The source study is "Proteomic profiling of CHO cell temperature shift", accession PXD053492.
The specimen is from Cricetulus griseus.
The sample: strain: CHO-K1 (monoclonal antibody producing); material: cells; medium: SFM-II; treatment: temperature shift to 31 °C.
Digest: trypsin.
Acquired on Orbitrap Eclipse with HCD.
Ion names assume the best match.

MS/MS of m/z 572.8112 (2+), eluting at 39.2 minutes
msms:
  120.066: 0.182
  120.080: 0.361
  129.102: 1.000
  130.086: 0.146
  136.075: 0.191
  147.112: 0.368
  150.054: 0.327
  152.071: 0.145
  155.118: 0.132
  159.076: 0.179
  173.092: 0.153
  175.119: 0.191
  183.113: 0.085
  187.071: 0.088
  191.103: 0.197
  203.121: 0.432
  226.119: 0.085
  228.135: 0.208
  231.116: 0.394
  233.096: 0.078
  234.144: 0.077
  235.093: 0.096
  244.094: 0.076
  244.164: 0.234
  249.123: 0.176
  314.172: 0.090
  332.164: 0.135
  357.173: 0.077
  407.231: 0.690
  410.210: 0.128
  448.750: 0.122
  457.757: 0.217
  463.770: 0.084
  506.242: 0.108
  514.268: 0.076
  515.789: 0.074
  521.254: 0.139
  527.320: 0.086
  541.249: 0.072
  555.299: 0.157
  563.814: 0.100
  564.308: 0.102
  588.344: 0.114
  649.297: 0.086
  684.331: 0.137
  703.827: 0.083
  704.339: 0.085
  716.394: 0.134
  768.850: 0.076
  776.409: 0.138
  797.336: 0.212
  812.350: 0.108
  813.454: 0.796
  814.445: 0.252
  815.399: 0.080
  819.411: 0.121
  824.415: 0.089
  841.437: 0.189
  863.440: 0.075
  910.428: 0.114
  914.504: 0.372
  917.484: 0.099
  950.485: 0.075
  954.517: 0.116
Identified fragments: y1 +T 120.07; y2 +A 191.10; y9 917.48; b2 +LN 228.14; b3 +E 357.17; b8 841.44; b9 +I 954.52; y2-H2O 173.09; b4-H2O 410.21; b8-NH3 824.42; precursor-H2O²⁺ 563.81; precursor-NH3²⁺ 564.31
Putative IDs:
* LNEAKPSTIAT: 55%
Observed mass: 1143.608 Da